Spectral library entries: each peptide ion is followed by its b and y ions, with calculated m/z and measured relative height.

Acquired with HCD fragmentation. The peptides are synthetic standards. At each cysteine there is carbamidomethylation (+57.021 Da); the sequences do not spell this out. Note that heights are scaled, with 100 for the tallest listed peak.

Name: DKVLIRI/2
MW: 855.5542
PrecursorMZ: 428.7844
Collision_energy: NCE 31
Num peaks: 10
132.102 2 y1
244.129 20 b2
288.203 8 y2
343.198 14 b3
363.237 4 b6^2
371.271 7 y6^2
401.287 30 y3
456.282 2 b4
514.371 81 y4
613.440 100 y5

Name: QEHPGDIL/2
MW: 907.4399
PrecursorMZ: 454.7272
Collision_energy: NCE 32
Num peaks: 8
132.102 100 y1
245.186 9 y2
332.638 14 b6^2
395.167 49 b3
514.287 9 y5
549.242 3 b5
664.269 77 b6
777.353 30 b7

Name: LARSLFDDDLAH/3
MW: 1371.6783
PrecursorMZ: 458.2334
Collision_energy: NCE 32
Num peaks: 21
156.077 100 y1
185.128 5 b2
214.634 2 b4^2
227.114 41 y2
228.116 2 y4^2
271.176 2 b5^2
340.198 14 y3
341.230 8 b3
402.224 2 b7^2
428.262 23 b4
455.225 16 y4
541.346 65 b5
570.252 22 y5
594.786 3 y10^2
630.304 14 y11^2
685.279 29 y6
688.414 10 b6
803.441 5 b7
832.347 5 y7
918.468 1 b8
1033.495 7 b9

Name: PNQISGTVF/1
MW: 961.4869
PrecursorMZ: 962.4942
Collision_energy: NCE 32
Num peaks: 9
212.103 22 b2
265.155 1 y2
340.162 100 b3
453.246 25 b4
540.278 7 b5
597.299 2 b6
623.340 2 y6
698.347 6 b7
797.415 2 b8

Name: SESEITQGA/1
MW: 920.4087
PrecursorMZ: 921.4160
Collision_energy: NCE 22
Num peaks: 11
217.082 4 b2
275.135 18 y3
376.183 98 y4
433.157 36 b4
489.267 20 y5
546.241 70 b5
618.309 7 y6
647.288 68 b6
705.341 21 y7
775.347 100 b7
832.368 50 b8

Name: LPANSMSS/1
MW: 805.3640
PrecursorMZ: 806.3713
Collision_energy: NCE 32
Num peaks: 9
193.082 10 y2
211.144 73 b2
282.181 38 b3
324.122 9 y3
396.224 72 b4
525.197 18 y5
614.297 29 b6
693.287 100 y7
701.329 15 b7

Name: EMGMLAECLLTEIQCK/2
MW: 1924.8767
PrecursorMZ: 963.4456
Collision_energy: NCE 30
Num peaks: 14
147.113 16 y1
307.143 56 y2
318.112 77 b3
435.202 52 y3
548.286 49 y4
633.273 15 b6
677.329 47 y5
778.376 100 y6
891.460 28 y7
1004.544 28 y8
1164.575 27 y9
1293.618 91 y10
1364.655 93 y11
1477.739 60 y12

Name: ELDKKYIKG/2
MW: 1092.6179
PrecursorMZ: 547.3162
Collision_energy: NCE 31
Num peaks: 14
204.134 88 y2
243.134 9 b2
317.218 12 y3
368.739 22 y6^2
426.253 29 y7^2
480.282 14 y4
482.795 37 y8^2
509.800 100 b8^2
608.377 24 y5
614.351 8 b5
736.472 17 y6
777.414 18 b6
851.499 40 y7
890.498 41 b7